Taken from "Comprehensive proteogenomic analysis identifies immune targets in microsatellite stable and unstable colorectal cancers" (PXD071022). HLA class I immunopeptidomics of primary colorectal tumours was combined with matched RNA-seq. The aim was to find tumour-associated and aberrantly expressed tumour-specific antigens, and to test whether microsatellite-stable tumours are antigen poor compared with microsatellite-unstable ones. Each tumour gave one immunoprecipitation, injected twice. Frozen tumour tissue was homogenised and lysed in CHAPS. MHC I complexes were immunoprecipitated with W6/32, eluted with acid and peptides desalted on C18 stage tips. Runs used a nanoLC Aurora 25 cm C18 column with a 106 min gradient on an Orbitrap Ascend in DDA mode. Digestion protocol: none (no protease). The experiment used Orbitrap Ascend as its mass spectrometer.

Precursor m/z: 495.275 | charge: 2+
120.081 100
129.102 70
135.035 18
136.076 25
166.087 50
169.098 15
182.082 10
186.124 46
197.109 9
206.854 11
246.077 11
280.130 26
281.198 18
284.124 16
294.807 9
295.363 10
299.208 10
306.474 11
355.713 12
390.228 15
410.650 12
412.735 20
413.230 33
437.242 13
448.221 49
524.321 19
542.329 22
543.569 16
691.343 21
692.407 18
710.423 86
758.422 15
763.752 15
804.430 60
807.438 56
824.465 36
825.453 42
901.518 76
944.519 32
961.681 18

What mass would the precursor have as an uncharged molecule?
Neutral mass = 2 × (m/z − 1.00728) = 988.535 Da.

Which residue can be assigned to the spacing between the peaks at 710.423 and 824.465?
Delta = 114.042; match: asparagine (N) (residue mass 114.043).

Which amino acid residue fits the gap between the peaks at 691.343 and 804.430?
The spacing comes out at 113.087. That corresponds to leucine or isoleucine (L/I), residue mass 113.084.

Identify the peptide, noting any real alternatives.
GKLKDPANF (0.99)

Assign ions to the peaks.
166.09 -> y(1), 280.13 -> y(2), 448.22 -> y(4), 691.34 -> y(6), 804.43 -> y(7), 186.12 -> b(2), 299.21 -> b(3), 542.33 -> b(5), 710.42 -> b(7), 355.71 -> b(7)++, 824.47 -> b(8), 412.74 -> b(8)++, 169.10 -> b(2)-NH3, 281.20 -> b(3)-H2O, 524.32 -> b(5)-H2O, 692.41 -> b(7)-H2O, 807.44 -> b(8)-NH3, 284.12 -> internal DPA, 120.08 -> Imm-F

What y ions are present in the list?
y1, y2, y4, y6 and y7.

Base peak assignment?
The ion observed at m/z 120.081 is Imm-F. It represents the immonium ion of phenylalanine.

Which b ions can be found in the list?
b2, b3, b5, b7 and b8.